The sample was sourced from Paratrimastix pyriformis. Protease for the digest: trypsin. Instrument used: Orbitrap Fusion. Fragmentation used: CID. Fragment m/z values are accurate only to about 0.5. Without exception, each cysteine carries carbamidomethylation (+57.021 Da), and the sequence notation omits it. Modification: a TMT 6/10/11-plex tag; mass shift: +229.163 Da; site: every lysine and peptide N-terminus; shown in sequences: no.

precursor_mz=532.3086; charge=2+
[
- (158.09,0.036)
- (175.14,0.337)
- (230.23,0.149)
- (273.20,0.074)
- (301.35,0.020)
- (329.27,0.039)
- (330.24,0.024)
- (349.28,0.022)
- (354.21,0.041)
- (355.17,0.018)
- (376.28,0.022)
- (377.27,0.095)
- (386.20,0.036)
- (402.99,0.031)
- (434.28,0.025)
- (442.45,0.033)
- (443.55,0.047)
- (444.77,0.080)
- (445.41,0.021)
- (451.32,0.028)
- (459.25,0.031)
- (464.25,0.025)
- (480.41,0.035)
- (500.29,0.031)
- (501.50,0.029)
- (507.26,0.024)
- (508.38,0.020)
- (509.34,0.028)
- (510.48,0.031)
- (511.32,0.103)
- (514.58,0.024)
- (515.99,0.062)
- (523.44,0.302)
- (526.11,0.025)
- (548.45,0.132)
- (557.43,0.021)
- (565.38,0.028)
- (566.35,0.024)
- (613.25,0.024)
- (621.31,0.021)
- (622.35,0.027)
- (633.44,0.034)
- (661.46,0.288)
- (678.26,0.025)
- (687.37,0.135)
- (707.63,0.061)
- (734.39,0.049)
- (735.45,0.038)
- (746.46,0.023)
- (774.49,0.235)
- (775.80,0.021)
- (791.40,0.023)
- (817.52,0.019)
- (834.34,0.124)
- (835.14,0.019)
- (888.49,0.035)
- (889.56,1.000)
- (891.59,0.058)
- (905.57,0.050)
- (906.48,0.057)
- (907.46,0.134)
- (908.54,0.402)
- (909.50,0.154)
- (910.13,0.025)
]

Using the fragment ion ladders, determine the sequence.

The precursor, m/z 532.3086 with charge state 2+, has neutral mass 1062.603 Da.

Take a proton (1.007) as the start and read the b series from the N-terminus:
b1 377.27: +376.26 = F with the terminal +229.16
b2 434.28: +57.01 = G
b3 548.45: +114.17 = N
b4 661.46: +113.01 = L/I
b5 774.49: +113.03 = L/I
b6 889.56: +115.07 = D
Delta mass, final b ion to full peptide (MH+ minus water): 156.04 = R

So the match is FGNLLDR, and its mass works out to 1062.602 Da. The ladders do not distinguish L from I.

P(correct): 99%
Ion assignments: y1+ at 175.14 | y6+ at 687.37 | b1+ at 377.27 | b2+ at 434.28 | b3+ at 548.45 | b4+ at 661.46 | b5+ at 774.49 | b6+ at 889.56 | y1-NH3+ at 158.09 | y2-NH3+ at 273.20 | y3-NH3+ at 386.20 | a1+ at 349.28 | a4+ at 633.44 | a5+ at 746.46 | parent-H2O++ at 523.44